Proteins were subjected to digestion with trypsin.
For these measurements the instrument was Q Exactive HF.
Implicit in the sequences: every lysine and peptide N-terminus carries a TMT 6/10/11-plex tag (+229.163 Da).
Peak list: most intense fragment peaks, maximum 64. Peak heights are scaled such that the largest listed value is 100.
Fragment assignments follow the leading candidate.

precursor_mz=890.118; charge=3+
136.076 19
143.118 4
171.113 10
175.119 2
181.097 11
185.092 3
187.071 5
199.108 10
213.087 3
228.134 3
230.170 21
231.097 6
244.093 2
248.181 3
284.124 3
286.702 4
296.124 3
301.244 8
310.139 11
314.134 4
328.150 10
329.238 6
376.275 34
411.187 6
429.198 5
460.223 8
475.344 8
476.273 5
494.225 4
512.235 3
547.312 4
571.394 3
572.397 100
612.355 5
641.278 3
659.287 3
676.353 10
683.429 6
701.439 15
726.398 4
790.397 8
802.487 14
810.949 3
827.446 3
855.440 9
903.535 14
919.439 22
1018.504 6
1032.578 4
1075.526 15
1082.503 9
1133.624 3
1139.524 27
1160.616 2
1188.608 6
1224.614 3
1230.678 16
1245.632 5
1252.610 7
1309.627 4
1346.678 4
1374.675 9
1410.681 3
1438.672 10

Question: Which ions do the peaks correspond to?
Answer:
m/z 376.28: y1
m/z 475.34: y2
m/z 572.40: y3
m/z 286.70: y3++
m/z 701.44: y4
m/z 802.49: y5
m/z 903.54: y6
m/z 1032.58: y7
m/z 1133.62: y8
m/z 1230.68: y9
m/z 329.24: b1
m/z 476.27: b2
m/z 547.31: b3
m/z 676.35: b4
m/z 790.40: b5
m/z 919.44: b6
m/z 1082.50: b7
m/z 1139.52: b8
m/z 1252.61: b9
m/z 1309.63: b10
m/z 1438.67: b11
m/z 683.43: y4-H2O
m/z 612.36: b4-CH4SO
m/z 726.40: b5-CH4SO
m/z 855.44: b6-CH4SO
m/z 1018.50: b7-CH4SO
m/z 1075.53: b8-CH4SO
m/z 1188.61: b9-CH4SO
m/z 1245.63: b10-CH4SO
m/z 1374.68: b11-CH4SO
m/z 301.24: a1
m/z 1224.61: a9
m/z 1410.68: a11
m/z 143.12: internal-GI-CO
m/z 171.11: internal-GI
m/z 181.10: internal-PT-H2O
m/z 187.07: internal-GE
m/z 199.11: internal-PT
m/z 213.09: internal-TE-H2O
m/z 228.13: internal-GIG
m/z 231.10: internal-TE
m/z 244.09: internal-EN
m/z 284.12: internal-GEP
m/z 310.14: internal-EPT-H2O
m/z 328.15: internal-EPT
m/z 429.20: internal-PTET
m/z 659.29: internal-PTETTE
m/z 136.08: immonium Y
m/z 230.17: whole tag

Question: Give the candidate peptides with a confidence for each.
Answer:
- VM(ox)AENEYGIGEPTETTEPVK [99%]

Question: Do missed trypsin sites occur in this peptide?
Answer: Missed cleavages: none.

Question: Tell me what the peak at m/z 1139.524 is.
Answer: m/z 1139.524 represents b8, namely the first 8 residues (VMAENEYG), charge 1+.